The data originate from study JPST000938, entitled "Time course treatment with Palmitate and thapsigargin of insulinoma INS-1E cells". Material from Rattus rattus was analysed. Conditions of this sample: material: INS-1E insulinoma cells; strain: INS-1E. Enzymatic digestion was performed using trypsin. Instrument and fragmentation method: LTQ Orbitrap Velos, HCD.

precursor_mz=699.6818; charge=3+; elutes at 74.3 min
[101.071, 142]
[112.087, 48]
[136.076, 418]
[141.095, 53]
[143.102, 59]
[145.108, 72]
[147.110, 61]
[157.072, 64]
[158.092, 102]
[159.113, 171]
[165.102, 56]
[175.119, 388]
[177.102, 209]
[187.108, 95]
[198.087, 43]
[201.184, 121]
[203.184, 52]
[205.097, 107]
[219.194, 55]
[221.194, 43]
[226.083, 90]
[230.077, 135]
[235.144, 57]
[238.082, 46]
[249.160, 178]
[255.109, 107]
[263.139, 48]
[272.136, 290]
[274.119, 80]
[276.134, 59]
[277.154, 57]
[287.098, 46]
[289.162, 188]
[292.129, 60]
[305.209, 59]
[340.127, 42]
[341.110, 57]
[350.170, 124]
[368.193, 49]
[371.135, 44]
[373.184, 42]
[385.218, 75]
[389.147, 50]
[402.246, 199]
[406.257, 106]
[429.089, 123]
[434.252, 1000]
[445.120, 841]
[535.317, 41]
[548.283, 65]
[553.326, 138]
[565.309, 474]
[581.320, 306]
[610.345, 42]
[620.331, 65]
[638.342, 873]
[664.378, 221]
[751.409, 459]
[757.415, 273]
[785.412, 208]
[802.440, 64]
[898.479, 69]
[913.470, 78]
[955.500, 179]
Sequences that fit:
  [+304.2054]-EFGFQNN[+0.9840]GFSVYINR: 0.85
  [+304.2054]-EFGFQN[+0.9840]NGFSVYINR: 0.10
Modified residues: an iTRAQ 8-plex tag on the N-terminus and deamidation on N7 | Mass error: -1.6 ppm | Explained intensity: 78% | Bond coverage: 13 of 14 | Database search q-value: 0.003 | From protein: Nuclear protein localization protein 4 homolog (Nploc4, Q9ES54) | Neutral mass: 2096.024 Da | Order not fixed by the main ion series: N6-N7
Peak annotations (top candidate): Imm-Q 101.071, Imm-R-NH3 112.087, Imm-Y 136.076, y1-NH3+ 158.092, internal SV-CO 159.113, y1+ 175.119, internal FG-CO 177.102, internal SV 187.108, internal FG 205.097, internal NN[+0.9840] 230.077, internal VY-CO 235.144, internal YI-CO 249.160, internal VY 263.139, y2-NH3+ 272.136, internal GFS-H2O 274.119, internal FQ 276.134, internal YI 277.154, internal NN[+0.9840]G 287.098, y2+ 289.162, internal GFS 292.129, whole tag 305.209, internal SVY 350.170, y3-NH3+ 385.218, y3+ 402.246, a1+ 406.257, b1+ 434.252, y4-NH3+ 548.283, a2+ 553.326, y4+ 565.309, b2+ 581.320, a3+ 610.345, b3-H2O+ 620.331, b3+ 638.342, y5+ 664.378, y6+ 751.409, a4+ 757.415, b4+ 785.412, y7+ 898.479, b5+ 913.470, y8+ 955.500